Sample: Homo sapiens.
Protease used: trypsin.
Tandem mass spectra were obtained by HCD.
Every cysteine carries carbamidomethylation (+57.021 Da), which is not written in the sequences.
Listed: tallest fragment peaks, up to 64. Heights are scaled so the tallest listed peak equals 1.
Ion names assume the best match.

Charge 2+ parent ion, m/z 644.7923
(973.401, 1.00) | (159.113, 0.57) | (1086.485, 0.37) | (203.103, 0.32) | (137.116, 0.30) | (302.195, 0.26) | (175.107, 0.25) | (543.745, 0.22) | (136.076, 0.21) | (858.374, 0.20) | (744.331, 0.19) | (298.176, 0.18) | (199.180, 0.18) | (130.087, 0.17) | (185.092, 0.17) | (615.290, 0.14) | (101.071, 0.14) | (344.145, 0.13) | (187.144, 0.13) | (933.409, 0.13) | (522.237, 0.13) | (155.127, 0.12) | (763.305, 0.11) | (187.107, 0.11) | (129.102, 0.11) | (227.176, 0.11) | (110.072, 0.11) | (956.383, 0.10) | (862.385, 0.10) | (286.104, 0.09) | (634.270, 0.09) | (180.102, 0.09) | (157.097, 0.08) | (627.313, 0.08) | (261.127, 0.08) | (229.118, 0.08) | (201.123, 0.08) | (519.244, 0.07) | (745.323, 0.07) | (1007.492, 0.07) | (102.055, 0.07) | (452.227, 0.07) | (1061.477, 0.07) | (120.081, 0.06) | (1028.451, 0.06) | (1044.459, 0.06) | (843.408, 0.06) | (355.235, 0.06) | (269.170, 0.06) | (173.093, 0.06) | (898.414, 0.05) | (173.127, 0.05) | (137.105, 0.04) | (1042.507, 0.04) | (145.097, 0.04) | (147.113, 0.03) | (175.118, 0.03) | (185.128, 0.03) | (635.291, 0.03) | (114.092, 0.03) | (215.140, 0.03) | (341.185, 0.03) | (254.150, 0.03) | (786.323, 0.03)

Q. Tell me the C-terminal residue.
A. Arginine (R)

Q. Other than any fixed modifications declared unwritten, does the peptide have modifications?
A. Yes, deamidation on N4.

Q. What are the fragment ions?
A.
| m/z | ion |
|---|---|
| 175.118 | y1 |
| 452.227 | y3 |
| 615.290 | y4 |
| 744.331 | y5 |
| 858.374 | y6 |
| 973.401 | y7 |
| 1086.485 | y8 |
| 543.745 | y8++ |
| 203.103 | b2 |
| 956.383 | y7-NH3 |
| 185.092 | b2-H2O |
| 298.176 | b3-H2O |
| 175.107 | a2 |
| 187.144 | TI-CO internal |
| 201.123 | IN(deam)-CO internal |
| 215.140 | TI internal |
| 229.118 | IN(deam) internal |
| 102.055 | imm E |
| 136.076 | imm Y |

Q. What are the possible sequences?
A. TTIN(deam)NEYNYR
ID confidence: near certain
Alternatives: n/a